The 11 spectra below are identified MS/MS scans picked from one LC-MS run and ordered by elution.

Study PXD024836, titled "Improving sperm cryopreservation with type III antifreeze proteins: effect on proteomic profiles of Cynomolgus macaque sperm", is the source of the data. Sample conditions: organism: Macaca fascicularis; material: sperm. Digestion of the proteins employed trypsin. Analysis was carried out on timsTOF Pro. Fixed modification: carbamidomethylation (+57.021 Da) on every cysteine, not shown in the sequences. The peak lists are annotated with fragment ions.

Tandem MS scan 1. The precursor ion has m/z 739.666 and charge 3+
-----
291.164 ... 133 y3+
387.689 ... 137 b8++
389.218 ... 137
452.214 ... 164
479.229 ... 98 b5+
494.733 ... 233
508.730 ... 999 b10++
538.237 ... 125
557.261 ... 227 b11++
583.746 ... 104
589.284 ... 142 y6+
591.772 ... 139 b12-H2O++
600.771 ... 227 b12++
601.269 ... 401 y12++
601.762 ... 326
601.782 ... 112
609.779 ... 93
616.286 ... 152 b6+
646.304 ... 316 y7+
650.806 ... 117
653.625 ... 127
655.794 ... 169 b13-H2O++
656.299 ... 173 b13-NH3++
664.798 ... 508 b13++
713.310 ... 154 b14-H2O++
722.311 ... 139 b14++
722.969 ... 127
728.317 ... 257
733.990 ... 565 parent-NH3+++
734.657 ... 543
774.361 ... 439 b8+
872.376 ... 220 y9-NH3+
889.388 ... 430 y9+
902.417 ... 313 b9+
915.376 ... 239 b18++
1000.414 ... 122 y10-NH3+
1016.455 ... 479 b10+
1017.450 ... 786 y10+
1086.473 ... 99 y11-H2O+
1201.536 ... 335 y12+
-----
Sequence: GGQVHHGTQNPSQDQGNSPSGK
Posterior probability: 99%
Intensity explained: 77%; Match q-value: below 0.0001; Residues whose order the peaks leave open: G1-H5, G7-T8, N17-S18, S20-K22

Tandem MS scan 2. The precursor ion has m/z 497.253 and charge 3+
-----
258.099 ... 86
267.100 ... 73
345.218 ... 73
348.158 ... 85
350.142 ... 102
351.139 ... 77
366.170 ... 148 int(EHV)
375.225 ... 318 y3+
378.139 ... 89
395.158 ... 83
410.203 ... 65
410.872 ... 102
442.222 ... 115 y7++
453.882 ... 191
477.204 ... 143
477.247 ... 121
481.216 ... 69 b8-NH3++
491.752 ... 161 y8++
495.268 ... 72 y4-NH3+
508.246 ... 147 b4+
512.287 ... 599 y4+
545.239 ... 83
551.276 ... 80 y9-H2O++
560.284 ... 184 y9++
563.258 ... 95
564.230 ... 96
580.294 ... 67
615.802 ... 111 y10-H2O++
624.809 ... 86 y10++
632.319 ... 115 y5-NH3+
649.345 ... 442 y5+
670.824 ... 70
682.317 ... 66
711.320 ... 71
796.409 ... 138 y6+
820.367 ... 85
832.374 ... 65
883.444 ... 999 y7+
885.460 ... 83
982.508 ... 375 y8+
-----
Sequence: LQEHVSFHHSIR
Posterior probability: 99%
Intensity explained: 67%; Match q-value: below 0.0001; Residues whose order the peaks leave open: L1-Q2, S10-R12

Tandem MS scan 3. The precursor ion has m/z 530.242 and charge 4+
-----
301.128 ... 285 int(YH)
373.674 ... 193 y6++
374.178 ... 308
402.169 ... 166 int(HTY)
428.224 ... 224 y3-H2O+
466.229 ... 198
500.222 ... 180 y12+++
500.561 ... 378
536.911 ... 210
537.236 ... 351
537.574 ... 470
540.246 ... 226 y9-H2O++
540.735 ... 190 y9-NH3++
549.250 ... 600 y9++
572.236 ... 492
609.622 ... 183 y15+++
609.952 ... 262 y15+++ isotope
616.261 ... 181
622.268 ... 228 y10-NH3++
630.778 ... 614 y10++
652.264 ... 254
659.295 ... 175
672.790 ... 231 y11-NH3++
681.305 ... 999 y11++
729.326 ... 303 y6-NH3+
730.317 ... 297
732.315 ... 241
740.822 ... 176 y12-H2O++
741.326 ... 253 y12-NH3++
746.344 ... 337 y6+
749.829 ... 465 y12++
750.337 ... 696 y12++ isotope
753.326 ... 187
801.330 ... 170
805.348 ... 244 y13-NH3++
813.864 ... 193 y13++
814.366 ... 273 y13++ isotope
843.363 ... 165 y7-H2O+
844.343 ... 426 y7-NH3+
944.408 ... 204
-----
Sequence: GSFSIQHTYHVDANDRDR
Posterior probability: 90%
Intensity explained: 66%; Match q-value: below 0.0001; Residues whose order the peaks leave open: G1-F3, S4-I5, H10-D12, A13-R18

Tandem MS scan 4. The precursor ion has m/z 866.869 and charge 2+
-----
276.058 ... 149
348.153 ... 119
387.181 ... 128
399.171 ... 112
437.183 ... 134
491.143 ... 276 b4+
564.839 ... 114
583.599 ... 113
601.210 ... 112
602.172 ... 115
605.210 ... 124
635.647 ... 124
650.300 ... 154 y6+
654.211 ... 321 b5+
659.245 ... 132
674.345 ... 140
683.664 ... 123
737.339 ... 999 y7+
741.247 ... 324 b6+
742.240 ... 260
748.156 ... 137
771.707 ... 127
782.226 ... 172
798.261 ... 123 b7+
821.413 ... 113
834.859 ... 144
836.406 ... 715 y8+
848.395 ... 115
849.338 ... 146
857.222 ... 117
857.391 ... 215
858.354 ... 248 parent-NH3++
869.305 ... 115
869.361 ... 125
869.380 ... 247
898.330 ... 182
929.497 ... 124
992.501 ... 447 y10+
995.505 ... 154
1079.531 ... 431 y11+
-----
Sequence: SQDCYSGVVSTTM(ox)GPK
Posterior probability: 90%
Intensity explained: 49%; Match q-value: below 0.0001; Residues whose order the peaks leave open: S1-C4, T11-K16

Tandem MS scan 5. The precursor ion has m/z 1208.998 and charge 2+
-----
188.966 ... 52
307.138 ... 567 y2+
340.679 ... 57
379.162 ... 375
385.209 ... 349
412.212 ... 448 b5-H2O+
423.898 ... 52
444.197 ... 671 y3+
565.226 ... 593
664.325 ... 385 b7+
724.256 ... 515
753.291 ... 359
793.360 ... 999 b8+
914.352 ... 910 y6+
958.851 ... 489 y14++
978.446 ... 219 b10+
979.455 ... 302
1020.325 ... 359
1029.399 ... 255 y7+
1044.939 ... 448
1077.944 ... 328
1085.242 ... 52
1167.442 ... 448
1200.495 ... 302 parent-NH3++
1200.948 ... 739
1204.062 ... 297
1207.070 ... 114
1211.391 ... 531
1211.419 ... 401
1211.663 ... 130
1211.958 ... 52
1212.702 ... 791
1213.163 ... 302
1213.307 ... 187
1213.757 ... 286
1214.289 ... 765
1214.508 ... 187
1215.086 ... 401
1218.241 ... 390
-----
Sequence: GSSVVAYEGQSWHDYCFHCK
Posterior probability: 90%
Intensity explained: 35%; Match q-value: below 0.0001; Residues whose order the peaks leave open: G1-A6, G9-Q10, S11-H13, Y15-F17, C19-K20

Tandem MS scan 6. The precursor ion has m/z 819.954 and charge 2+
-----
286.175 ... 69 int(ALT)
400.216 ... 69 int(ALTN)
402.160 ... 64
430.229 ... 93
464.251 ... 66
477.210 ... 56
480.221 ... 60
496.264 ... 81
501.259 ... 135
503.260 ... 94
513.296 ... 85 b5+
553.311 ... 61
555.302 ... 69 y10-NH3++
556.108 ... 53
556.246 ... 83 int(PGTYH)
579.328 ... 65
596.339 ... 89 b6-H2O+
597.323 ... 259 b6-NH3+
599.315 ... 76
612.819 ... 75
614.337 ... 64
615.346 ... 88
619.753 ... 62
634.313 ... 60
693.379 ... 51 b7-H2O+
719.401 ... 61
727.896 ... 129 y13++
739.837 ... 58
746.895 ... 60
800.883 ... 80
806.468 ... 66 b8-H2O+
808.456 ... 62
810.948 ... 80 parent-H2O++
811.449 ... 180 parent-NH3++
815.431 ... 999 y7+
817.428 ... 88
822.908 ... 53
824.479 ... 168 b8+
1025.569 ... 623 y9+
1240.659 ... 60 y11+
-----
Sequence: IALTNTPIPGTYHLK
Posterior probability: 90%
Intensity explained: 64%; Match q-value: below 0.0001; Residues whose order the peaks leave open: I1-A2, L3-T4, P7-I8, P9-K15

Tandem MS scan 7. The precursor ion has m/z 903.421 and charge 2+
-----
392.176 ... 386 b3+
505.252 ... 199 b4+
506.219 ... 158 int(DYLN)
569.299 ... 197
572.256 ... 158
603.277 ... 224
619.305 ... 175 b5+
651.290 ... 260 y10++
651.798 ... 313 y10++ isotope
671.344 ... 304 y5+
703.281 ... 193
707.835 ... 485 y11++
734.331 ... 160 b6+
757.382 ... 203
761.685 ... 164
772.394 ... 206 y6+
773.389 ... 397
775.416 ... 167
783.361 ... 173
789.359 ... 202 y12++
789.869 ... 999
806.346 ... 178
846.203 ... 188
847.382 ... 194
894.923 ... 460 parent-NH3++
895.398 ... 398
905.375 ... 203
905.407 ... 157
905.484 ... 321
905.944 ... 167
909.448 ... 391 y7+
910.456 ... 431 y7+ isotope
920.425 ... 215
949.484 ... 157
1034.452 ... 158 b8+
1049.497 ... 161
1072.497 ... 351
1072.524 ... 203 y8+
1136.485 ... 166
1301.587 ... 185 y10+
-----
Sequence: IDYLNDYHTYAVYR
Posterior probability: 99%
Intensity explained: 45%; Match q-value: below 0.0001; Residues whose order the peaks leave open: I1-D2, Y10-R14

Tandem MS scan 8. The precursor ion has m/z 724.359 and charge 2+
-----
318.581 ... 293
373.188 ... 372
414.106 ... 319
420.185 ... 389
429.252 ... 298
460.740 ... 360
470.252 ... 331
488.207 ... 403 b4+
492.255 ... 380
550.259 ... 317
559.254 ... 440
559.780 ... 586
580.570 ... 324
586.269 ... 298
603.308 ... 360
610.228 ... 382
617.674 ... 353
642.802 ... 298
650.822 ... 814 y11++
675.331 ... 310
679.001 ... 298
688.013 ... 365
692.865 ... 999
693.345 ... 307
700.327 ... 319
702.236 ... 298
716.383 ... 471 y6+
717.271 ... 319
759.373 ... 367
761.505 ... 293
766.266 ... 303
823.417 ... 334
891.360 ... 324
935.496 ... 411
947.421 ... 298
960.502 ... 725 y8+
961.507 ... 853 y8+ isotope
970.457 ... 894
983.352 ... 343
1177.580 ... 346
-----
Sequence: FPDQPFIALEDR
Posterior probability: 90%
Intensity explained: 20%; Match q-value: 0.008; Residues whose order the peaks leave open: P2-Q4, P5-F6, I7-R12

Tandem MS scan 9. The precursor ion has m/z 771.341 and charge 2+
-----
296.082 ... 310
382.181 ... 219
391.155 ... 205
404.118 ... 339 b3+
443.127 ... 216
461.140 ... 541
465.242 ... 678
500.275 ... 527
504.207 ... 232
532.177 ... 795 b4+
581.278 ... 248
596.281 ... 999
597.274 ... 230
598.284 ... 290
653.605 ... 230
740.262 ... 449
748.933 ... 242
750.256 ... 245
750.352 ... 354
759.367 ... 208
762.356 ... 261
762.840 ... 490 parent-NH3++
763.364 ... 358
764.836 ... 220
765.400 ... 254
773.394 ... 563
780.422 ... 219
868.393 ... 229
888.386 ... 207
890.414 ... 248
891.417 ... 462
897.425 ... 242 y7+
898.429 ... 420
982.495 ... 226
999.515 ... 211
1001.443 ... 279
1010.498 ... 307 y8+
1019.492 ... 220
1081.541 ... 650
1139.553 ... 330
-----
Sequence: DCQQLAM(ox)LYNNR
Posterior probability: 90%
Intensity explained: 16%; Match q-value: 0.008; Residues whose order the peaks leave open: D1-Q3, A6-R12

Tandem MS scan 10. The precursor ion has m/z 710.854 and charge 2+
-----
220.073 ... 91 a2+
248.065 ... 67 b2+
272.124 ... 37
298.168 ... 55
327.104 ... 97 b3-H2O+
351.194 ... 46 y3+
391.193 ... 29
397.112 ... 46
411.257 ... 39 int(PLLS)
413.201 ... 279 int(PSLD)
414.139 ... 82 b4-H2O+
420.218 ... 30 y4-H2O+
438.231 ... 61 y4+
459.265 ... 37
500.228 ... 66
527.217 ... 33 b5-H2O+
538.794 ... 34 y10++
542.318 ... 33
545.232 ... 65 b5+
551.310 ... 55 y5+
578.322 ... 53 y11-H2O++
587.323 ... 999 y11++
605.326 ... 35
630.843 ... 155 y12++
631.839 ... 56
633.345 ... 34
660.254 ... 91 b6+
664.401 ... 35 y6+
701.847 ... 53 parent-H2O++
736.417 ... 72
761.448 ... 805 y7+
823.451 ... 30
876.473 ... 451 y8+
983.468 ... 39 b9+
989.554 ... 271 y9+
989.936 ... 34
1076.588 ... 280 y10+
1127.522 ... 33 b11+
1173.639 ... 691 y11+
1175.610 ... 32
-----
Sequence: CSPSLDPLLSGFK
Posterior probability: 99%
Intensity explained: 89%; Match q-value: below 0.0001; Residues whose order the peaks leave open: F12-K13

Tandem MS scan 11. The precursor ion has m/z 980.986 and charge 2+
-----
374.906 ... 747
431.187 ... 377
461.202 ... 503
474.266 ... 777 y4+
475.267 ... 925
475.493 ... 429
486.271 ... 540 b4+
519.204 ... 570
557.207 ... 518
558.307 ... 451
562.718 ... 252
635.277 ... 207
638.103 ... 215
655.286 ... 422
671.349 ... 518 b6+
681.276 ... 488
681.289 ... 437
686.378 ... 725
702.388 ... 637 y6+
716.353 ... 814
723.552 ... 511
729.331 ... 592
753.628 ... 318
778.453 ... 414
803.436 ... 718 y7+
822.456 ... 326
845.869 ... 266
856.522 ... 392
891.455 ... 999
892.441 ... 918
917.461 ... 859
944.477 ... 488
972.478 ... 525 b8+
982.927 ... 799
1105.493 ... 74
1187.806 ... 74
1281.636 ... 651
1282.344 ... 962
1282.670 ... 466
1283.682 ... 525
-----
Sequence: LMQLANWDVSTLDPMVK
Posterior probability: 90%
Intensity explained: 17%; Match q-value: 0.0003; Residues whose order the peaks leave open: L1-L4, A5-N6, W7-D8, V9-S10, L12-D13, P14-K17